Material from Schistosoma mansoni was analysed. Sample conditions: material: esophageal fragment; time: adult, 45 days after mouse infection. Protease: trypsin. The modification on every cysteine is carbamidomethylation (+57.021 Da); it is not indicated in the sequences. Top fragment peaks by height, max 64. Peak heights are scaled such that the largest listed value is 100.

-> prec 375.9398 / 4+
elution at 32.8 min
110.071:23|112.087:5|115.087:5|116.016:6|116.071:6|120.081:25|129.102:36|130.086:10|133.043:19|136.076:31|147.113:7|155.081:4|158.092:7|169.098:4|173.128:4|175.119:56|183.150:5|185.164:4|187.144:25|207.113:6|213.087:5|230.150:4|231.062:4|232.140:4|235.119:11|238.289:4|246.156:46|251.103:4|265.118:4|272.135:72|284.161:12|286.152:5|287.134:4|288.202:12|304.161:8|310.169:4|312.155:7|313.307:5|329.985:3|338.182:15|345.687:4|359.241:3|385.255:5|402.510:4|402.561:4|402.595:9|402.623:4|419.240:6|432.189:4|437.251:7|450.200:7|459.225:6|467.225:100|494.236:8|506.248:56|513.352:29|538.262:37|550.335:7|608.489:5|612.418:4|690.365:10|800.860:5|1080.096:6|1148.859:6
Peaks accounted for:
- immonium H, 110.071
- immonium R-NH3, 112.087
- immonium C(cam), 133.043
- immonium Y, 136.076
- y1-NH3, 158.092
- y1, 175.119
- b5 3+, 207.113
- internal DP, 213.087
- internal PH, 235.119
- b2, 272.135
- y2-H2O, 286.152
- y2-NH3, 287.134
- y2, 304.161
- b5 2+, 310.169
- b6 2+, 345.687
- internal PHLA, 419.240
- y3-NH3, 450.200
- y3, 467.225
- b4, 506.248
- y4, 538.262
- b6, 690.365
ID: RDPHLACIAYER, 99%
Modified residues: only the fixed ones; Error: -0.2 ppm; Matched intensity: 55%; Bond coverage: 8 of 11; Precursor neutral mass: 1499.730 Da; Order taken from the database: R1-D2, P3-H4, C7-I8